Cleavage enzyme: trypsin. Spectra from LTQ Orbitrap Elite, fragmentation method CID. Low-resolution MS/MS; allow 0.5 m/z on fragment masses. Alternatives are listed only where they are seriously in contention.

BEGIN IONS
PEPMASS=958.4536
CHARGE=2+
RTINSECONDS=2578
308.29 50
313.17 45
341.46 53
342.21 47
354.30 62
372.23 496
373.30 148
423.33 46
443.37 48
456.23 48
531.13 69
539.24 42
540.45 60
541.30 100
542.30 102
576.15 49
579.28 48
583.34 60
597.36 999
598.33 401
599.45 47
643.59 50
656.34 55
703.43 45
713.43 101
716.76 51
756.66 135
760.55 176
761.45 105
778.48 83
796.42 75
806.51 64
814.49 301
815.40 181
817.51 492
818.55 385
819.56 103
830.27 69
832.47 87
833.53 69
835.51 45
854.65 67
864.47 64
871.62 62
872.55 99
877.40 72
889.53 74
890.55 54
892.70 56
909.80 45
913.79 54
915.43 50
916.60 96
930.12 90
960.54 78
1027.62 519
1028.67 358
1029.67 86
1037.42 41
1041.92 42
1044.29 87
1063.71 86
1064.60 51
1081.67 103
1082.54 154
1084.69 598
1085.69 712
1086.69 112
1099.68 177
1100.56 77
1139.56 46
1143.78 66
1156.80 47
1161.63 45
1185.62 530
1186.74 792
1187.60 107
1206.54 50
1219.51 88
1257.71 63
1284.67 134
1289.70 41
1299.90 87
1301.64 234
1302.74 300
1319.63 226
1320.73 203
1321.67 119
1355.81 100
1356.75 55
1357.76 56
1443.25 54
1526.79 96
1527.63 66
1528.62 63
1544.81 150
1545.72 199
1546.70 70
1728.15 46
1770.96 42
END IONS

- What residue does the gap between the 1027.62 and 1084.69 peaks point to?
  Subtraction gives 57.07, which matches the residue mass of glycine (G) (57.02).

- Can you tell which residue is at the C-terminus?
  Lysine, K.

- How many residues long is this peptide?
  21 residues long.

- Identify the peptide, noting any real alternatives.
  - GDDGESGLTGPIGYPGAPGAK	confident

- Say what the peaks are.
  597.36 y7, 1084.69 y12, 1185.62 y13, 1027.62 y11, 372.23 y4, 817.51 y9, 598.33 y7+i, 1028.67 y11+i, 814.49 b9-H2O, 1301.64 b14-H2O, 1319.63 b14, 1320.73 b14+i, 815.40 b9-H2O+i, 1099.68 b12, 760.55 y8, 1544.81 b17, 373.30 y4+i, 761.45 y8+i, 1081.67 b12-H2O, 713.43 b8-H2O, 1355.81 y15, 872.55 y19^2, 1526.79 b17-H2O, 930.12 y20^2, 832.47 b9, 1100.56 b12+i, 889.53 b10, 1527.63 b17-H2O+i, 354.30 y4-H2O, 1356.75 y15+i, 890.55 b10+i, 443.37 y5, 456.23 b5-H2O, 1139.56 b13-NH3, 703.43 a8